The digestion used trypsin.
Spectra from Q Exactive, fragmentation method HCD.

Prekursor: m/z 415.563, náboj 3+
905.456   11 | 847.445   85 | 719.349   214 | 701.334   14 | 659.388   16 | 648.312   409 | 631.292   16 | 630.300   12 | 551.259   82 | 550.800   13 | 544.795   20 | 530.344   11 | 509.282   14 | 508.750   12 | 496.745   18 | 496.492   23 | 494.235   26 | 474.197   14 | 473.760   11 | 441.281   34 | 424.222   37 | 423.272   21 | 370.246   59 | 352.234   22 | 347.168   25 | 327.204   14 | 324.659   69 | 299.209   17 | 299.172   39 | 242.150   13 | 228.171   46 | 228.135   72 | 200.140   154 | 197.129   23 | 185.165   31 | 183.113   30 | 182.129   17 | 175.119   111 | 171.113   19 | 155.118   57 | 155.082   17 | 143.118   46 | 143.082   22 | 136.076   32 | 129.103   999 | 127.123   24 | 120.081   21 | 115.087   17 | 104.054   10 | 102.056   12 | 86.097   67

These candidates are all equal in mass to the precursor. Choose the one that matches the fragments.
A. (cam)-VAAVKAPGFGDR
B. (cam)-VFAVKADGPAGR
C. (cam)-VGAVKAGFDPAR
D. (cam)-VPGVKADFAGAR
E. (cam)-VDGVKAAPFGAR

Final answer: A, (cam)-VAAVKAPGFGDR.

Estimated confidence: fairly confident, 85%
Fragment assignments: 115.087 internal-AA-CO, 120.081 imm. F, 129.103 a_1, 143.082 internal-AA, 143.118 internal-AV-CO, 155.082 internal-PG, 171.113 internal-AV, 175.119 y_1, 200.140 a_2, 228.135 b_2, 228.171 internal-VK, 242.150 internal-AAV, 299.172 b_3, 299.209 internal-AVK, 324.659 y_6²⁺, 347.168 y_3, 370.246 internal-AAVK, 424.222 y_8²⁺, 473.760 y_9²⁺, 474.197 internal-PGFGD, 494.235 y_4, 509.282 y_10²⁺, 544.795 y_11²⁺, 551.259 y_5, 630.300 y_6-H2O, 631.292 y_6-NH3, 648.312 y_6, 701.334 y_7-H2O, 719.349 y_7, 847.445 y_8